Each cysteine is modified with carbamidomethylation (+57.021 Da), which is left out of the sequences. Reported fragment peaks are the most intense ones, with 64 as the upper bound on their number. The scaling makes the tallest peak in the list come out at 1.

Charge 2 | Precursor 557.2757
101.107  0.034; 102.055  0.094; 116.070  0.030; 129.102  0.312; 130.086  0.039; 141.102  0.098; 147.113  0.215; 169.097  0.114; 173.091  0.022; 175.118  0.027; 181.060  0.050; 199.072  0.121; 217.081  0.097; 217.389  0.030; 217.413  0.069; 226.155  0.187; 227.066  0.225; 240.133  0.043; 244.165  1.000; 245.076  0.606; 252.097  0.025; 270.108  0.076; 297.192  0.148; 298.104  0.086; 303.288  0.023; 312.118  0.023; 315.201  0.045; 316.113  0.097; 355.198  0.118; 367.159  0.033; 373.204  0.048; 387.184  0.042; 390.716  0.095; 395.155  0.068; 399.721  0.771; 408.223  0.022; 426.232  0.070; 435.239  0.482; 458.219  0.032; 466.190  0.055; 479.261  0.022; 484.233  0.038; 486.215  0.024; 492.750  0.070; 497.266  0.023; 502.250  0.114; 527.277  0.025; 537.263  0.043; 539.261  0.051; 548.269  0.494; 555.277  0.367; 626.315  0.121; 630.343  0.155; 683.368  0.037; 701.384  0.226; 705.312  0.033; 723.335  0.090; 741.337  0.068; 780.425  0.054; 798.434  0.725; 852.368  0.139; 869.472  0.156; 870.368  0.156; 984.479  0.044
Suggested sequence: EDAPAKEEPK (secure)
Modified residues: none; Theoretical neutral mass: 1112.5350 Da; Intensity explained: 87%; Cleavages seen: 9 of 9; Taxon: Homo sapiens; Measured neutral mass: 1112.537 Da
Peak labels: y1 +K 147.113, y2 +P 244.165, y3 +E 373.204, y4 +E 502.250, y5 +K 630.343, y6 +A 701.384, y7 +P 798.434, y7(2+) 399.721, y8 +A 869.472, y8(2+) 435.239, y9(2+) +D 492.750, b2 +ED 245.076, b3 +A 316.113, b7 741.337, y1-H2O 129.102, y1-NH3 130.086, y2-H2O 226.155, y3-H2O 355.198, y6-H2O 683.368, y7-H2O 780.425, y7-H2O(2+) 390.716, y8-H2O(2+) 426.232, b2-H2O 227.066, b3-H2O 298.104, b4-H2O 395.155, b5-H2O 466.190, b7-H2O 723.335, b8-H2O 852.368, a1 102.055, a2 217.081, precursor-H2O(2+) 548.269, AP-CO internal 141.102, AP internal 169.097, APA internal 240.133, PAK internal 297.192, KEE internal 387.184, PAKEE internal 555.277, Imm-K 101.107

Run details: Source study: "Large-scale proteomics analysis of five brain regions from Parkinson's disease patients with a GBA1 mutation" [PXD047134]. Source organism: Homo sapiens. Experimental condition: material: brain tissue; clinical group: idiopathic Parkinson's disease. Digestion: trypsin. Fragmentation: HCD; instrument: Q Exactive HF.